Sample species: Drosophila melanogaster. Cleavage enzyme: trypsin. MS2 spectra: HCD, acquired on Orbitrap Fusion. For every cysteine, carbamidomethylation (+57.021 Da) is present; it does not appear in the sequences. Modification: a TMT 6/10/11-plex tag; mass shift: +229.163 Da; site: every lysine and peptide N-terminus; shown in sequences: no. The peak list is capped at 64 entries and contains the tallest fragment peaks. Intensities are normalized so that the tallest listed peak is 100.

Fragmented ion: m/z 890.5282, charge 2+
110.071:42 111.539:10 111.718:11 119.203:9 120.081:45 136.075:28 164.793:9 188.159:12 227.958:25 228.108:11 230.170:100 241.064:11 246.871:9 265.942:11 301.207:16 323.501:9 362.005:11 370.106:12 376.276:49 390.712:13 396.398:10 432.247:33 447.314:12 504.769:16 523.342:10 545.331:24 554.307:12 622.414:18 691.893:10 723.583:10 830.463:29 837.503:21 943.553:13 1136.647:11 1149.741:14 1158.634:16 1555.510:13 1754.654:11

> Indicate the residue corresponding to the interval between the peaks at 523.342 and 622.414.
The gap amounts to 99.072; the matching residue is valine (V) at residue mass 99.068.

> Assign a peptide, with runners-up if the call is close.
AMIVGEITNVFK
Posterior probability: 99%

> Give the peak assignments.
{"imm F": 120.081, "cleaved tag": 230.170, "b1": 301.207, "y1": 376.276, "b2": 432.247, "y2": 523.342, "b3": 545.331, "y3": 622.414, "b6": 830.463, "y5": 837.503, "b7": 943.553, "y8": 1136.647, "b9": 1158.634}

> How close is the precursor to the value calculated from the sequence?
The m/z calculates to 890.5258, so the error is +2.7 ppm.

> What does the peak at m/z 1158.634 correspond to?
Ion b9 is the peak at m/z 1158.634: the first 9 residues (AMIVGEITN), charge 1+.

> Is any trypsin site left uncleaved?
No missed cleavages.